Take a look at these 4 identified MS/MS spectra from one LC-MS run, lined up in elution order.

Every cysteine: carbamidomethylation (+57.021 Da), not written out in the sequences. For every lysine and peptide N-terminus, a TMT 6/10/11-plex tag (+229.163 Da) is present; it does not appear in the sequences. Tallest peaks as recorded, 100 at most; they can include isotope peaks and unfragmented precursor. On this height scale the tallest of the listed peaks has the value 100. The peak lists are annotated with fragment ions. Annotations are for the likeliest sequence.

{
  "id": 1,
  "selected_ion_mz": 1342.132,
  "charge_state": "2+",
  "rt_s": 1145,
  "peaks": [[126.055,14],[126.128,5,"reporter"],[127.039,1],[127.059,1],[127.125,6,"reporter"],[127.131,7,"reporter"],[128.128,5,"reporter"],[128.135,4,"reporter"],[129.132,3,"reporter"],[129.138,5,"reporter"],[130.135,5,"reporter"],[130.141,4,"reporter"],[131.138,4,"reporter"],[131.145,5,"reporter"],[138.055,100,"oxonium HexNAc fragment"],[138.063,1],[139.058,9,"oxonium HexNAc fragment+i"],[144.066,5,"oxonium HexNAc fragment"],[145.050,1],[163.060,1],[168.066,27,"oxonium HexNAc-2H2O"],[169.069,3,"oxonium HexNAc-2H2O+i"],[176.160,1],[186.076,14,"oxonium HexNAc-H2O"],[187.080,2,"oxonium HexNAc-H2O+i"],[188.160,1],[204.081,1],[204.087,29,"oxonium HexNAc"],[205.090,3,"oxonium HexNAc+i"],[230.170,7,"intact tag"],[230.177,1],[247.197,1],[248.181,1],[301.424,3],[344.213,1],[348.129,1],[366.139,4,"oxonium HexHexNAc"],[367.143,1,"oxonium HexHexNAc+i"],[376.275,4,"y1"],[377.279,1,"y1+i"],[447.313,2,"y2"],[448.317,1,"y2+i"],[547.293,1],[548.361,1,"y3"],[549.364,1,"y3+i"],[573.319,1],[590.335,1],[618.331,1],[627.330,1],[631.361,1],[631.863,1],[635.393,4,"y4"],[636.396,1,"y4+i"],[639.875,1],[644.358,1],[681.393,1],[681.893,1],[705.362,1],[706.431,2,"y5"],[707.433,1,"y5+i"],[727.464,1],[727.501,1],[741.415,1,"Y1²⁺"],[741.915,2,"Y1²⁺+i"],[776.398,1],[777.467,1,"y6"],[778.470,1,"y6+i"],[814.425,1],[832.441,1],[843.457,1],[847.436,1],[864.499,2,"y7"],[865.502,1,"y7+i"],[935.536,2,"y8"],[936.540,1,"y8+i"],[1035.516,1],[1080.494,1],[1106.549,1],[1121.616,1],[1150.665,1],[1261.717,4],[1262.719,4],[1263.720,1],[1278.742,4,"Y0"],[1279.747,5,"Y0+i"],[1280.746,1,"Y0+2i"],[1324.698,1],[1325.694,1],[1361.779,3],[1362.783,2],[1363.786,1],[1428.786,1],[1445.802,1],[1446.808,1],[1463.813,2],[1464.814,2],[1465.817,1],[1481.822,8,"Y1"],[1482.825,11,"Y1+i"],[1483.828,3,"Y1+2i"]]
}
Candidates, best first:
  NASAASTAK carrying about 1404 Da of N-glycan of unsettled composition, taking the precursor as the M+1 isotope peak: very likely

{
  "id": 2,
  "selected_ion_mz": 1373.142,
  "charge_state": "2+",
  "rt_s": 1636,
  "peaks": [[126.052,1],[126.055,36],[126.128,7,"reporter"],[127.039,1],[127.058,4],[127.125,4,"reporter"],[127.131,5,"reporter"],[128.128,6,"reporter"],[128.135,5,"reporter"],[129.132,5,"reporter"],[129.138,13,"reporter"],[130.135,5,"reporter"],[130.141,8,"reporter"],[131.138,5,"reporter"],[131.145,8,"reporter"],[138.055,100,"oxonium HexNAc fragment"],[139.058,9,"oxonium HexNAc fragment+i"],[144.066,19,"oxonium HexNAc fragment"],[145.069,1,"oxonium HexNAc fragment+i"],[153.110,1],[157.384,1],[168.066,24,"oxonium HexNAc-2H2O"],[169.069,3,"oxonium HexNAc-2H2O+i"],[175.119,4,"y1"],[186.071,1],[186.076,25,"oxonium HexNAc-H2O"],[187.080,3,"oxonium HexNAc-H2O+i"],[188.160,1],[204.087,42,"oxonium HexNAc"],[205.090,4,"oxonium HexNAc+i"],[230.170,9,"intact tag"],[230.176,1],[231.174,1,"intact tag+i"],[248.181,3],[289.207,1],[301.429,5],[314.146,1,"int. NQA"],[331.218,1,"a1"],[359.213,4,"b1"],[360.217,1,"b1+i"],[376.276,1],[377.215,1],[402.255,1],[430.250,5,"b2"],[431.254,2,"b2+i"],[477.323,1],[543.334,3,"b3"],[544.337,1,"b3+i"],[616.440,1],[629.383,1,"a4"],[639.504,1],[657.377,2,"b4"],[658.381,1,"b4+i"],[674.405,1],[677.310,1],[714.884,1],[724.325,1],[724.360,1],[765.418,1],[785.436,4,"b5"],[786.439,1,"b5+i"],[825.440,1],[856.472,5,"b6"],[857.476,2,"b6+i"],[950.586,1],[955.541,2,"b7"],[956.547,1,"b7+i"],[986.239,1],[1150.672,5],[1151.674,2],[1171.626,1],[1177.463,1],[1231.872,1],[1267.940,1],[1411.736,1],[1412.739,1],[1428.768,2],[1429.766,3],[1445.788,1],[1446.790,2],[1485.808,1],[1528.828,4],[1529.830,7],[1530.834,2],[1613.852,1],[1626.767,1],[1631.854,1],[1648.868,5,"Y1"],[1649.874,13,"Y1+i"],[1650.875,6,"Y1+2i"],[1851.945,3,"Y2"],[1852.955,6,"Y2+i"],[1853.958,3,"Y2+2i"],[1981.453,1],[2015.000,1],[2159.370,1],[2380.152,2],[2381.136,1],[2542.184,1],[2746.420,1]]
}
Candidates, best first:
  EALNQAVN[Glycan:HexNAc4Hex3]TTR selected as M+1: very likely
Theoretical neutral mass: 2743.2597 Da
Cleavages seen: 8 of 10
Order not shown by the fragments: N8-T10

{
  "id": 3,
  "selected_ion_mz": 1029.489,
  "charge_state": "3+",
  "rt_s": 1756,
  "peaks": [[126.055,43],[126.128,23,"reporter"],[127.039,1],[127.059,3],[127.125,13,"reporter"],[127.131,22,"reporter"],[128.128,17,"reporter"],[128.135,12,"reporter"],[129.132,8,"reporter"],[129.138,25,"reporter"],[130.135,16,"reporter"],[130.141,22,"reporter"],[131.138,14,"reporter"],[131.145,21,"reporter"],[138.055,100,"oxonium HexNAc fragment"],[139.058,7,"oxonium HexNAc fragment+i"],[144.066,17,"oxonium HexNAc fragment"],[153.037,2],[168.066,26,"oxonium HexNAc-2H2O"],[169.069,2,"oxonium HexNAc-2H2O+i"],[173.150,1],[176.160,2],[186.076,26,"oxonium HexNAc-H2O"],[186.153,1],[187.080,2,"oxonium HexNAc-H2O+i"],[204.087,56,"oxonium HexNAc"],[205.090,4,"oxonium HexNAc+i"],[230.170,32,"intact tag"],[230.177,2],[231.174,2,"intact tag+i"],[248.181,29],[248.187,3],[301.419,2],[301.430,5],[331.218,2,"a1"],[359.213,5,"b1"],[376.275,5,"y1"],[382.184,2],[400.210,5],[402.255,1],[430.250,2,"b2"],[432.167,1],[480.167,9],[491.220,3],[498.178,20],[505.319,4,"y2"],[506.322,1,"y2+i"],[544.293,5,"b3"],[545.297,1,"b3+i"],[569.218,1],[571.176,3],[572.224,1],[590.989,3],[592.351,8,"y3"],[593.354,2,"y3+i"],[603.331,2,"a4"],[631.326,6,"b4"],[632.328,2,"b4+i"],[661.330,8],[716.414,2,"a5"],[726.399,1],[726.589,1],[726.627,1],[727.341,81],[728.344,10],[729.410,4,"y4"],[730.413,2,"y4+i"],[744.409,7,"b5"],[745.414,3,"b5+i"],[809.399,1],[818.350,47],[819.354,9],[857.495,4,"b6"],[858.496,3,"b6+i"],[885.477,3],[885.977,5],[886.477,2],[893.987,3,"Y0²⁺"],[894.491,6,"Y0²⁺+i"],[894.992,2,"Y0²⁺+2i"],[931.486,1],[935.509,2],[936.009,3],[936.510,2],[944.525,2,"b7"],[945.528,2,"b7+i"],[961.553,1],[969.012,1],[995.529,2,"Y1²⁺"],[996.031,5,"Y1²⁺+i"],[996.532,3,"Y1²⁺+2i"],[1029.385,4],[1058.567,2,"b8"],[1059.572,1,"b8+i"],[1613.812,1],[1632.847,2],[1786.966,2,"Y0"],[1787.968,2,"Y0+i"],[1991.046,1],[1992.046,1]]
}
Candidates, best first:
  EANSLLSN[Glycan:HexNAc4Hex3]HSEK selected as M+1: very likely
Theoretical neutral mass: 3084.4386 Da
Cleavages seen: 11 of 11
Order not shown by the fragments: none

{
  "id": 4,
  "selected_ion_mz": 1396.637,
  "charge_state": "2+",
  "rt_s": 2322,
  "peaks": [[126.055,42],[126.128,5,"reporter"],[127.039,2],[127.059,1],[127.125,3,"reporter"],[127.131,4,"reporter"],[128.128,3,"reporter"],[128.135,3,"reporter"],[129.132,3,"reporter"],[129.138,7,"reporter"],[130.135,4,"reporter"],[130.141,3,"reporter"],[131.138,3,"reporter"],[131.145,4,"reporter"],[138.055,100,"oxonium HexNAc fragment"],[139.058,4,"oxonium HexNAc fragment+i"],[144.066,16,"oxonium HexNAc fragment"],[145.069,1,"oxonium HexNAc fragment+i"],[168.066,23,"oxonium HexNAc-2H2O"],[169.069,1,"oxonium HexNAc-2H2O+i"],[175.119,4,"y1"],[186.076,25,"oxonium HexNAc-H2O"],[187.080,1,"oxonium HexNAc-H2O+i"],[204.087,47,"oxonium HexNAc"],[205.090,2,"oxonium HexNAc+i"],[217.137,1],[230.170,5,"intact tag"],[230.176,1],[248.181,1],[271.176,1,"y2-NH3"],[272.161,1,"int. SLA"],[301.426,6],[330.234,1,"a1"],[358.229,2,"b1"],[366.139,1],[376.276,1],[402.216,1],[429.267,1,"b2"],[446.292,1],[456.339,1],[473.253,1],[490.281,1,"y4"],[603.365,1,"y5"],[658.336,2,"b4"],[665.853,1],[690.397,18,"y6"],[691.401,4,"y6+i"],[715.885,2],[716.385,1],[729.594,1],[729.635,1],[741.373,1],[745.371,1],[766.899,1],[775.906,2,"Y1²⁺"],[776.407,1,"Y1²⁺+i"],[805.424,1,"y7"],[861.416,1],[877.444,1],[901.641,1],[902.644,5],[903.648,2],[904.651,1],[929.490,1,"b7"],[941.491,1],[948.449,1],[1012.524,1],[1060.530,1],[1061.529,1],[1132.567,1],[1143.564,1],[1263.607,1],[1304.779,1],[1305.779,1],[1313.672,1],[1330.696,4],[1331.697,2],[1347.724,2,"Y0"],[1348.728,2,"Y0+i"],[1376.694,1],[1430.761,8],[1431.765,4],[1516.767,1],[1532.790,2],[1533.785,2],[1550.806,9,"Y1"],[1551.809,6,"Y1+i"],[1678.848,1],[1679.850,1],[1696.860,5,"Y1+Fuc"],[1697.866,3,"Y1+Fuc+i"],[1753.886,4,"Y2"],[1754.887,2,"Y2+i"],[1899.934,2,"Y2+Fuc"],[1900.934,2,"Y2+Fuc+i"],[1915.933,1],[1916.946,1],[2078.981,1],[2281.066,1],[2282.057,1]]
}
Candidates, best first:
  QAN[Glycan:HexNAc4Hex3Fuc1]DSLAMLR: very likely
Theoretical neutral mass: 2791.2518 Da
Cleavages seen: 8 of 9
Order not shown by the fragments: M8-L9

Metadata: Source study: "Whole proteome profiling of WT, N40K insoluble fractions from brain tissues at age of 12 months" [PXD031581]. Organism(s): Mus musculus. Experimental condition: run type: fraction series; material: hippocampus; time: 12 months of age; extract: RIPA-insoluble fraction (8 M urea, 2% SDS); tmt mix: wild type and N40K transgenic; fraction: 34. Proteins were cut into peptides with trypsin. Instrument = Q Exactive HF; fragmentation = HCD.